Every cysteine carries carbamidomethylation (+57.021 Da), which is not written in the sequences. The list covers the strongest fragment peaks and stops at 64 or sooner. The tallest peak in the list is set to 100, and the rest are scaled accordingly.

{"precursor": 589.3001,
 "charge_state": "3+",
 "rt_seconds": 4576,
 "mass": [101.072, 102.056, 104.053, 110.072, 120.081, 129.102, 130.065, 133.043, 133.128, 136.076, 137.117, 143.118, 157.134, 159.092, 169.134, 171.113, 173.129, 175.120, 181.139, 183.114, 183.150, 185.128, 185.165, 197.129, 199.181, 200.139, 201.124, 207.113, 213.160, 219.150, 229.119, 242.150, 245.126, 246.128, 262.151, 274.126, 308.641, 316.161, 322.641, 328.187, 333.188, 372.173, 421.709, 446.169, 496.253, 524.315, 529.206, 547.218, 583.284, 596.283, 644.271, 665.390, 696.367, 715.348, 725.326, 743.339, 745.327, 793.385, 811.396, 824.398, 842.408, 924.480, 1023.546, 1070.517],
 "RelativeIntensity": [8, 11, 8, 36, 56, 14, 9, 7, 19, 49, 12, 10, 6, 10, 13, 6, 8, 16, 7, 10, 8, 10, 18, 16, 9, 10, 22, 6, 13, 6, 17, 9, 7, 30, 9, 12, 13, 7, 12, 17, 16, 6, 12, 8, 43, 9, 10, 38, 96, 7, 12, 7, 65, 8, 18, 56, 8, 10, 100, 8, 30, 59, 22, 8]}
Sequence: CIGDTPVVLDLSYASR
Probability: 99%
Modifications: only the fixed ones
Formula: C76H124N20O26S
Calculated mass: 1764.8716 Da
Mass error: +3.9 ppm
Intensity explained: 73%
Protein match: Protein NYNRIN (NYNRIN, Q9P2P1)
Location: 1222-1237
Species: Homo sapiens
Observed mass: 1764.878 Da
Peak identities: 133.04 (a1); 136.08 (imm Y); 143.12 (int(IG-28)); 169.13 (int(PV-28)); 171.11 (int(IG)); 173.13 (int(LS-28)); 175.12 (y1); 183.11 (int(LS-18)); 185.17 (int(VL-28)); 197.13 (int(PV)); 201.12 (int(LS)); 213.16 (int(VL)); 229.12 (int(LD)); 245.13 (y2-17); 246.13 (a2); 262.15 (y2); 274.13 (b2); 316.16 (y3-17); 328.19 (int(VLD)); 333.19 (y3); 446.17 (b4); 496.25 (y4); 529.21 (b5-18); 547.22 (b5); 583.28 (y5); 644.27 (b6); 696.37 (y6); 715.35 (a7); 725.33 (b7-18); 743.34 (b7); 793.39 (y7-18); 811.40 (y7); 824.40 (b8-18); 842.41 (b8); 924.48 (y8); 1023.55 (y9); 1070.52 (b10)

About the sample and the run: Species of origin: Homo sapiens. Sample conditions: extract: whole proteome; method: triplex SILAC (light/medium/heavy), basic reversed-phase fractionation, Q Exactive; silac mix: light DMSO, medium lenalidomide 1 uM, heavy lenalidomide 10 uM; fraction: 11. The proteins were cleaved with trypsin. Peptides were fragmented with HCD.